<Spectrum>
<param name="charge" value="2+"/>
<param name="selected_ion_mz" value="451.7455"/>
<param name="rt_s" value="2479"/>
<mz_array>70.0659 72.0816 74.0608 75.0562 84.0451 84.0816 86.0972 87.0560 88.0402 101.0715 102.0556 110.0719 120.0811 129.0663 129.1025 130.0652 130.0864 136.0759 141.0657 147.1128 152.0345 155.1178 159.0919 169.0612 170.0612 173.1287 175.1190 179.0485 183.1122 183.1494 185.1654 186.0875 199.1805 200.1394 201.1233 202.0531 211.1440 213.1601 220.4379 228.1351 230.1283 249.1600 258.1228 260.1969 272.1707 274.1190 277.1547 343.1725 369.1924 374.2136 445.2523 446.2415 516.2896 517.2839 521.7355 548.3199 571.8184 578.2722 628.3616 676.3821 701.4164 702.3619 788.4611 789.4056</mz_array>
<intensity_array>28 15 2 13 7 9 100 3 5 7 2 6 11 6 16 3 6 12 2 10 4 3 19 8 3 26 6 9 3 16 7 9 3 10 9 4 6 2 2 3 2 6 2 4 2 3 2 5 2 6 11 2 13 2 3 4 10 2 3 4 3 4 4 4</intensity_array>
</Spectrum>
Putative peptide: LSWAAAAGR (confident, 99%)
Theoretical neutral mass: 901.4770 Da
Error: -0.6 ppm
Explained intensity: 44%
Bond coverage: 6 of 8
Protein match: Ubiquitin carboxyl-terminal hydrolase 24 (USP24, Q9UPU5)
Taxon: Homo sapiens
Precursor neutral mass: 901.476 Da
Matched peaks: 86.0972: imm(L/I); 101.0715: int. AG-CO; 129.0663: int. AG; 159.0919: imm(W); 173.1287: a2; 175.1190: y1; 183.1122: b2-H2O; 201.1233: b2; 230.1283: int. WA-CO; 258.1228: int. WA; 274.1190: int. SW; 343.1725: y7-NH3++; 369.1924: b3-H2O; 374.2136: y4; 445.2523: y5; 516.2896: y6; 702.3619: y7; 789.4056: y8

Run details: Material from Homo sapiens was analysed. Sample details: strain: HEK293; material: cell lysate; extract: GFP-Trap affinity pull-down. Protease for the digest: trypsin. Note that the data were acquired on Q Exactive HF-X with HCD fragmentation.